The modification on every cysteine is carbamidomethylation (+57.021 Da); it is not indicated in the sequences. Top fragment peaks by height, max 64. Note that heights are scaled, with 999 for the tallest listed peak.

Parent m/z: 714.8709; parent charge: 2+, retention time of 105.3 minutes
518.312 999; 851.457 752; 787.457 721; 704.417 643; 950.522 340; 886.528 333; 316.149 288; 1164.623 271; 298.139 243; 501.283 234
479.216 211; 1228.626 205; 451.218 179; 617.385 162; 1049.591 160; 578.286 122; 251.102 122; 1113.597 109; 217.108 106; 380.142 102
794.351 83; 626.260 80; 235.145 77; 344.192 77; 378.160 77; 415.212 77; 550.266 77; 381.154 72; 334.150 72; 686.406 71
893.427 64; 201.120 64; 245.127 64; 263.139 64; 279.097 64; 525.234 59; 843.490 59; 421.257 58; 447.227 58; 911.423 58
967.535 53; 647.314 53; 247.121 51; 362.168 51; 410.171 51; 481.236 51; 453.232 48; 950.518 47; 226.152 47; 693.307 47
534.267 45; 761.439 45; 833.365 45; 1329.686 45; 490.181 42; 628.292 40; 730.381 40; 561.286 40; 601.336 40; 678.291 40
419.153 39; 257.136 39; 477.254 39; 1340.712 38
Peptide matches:
1. VTDYVM(ox)SVPFVR 0.99
PTMs: oxidation on M6
Precursor mass error: +10.7 ppm
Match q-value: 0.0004
Observed mass: 1427.727 Da
Order not fixed by the main ion series: V1-T2, F10-R12
Peak assignments: 518.312 is y4, 851.457 is y7, 704.417 is y6, 316.149 is b3, 298.139 is b3-H2O, 501.283 is y4-NH3, 479.216 is b4, 1228.626 is y10, 451.218 is a4, 617.385 is y5, 1049.591 is y9-CH4SO, 578.286 is b5, 251.102 is internal-DY-CO, 1113.597 is y9, 794.351 is b7-H2O, 235.145 is internal-YV-CO, 344.192 is y6-NH3²⁺, 686.406 is y6-H2O, 893.427 is b8-H2O, 201.120 is b2, 263.139 is internal-YV, 279.097 is internal-DY, 421.257 is y3, 911.423 is b8, 950.518 is y8

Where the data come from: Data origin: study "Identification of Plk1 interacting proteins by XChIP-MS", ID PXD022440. The sample analysed here came from Xenopus laevis. Sample details: material: chromatin immunoprecipitate from sperm nuclei replicated in egg extract; extract: formaldehyde cross-linked chromatin immunoprecipitation, in-gel tryptic digest. Digestion was done with trypsin. The spectra were recorded on TripleTOF 4600.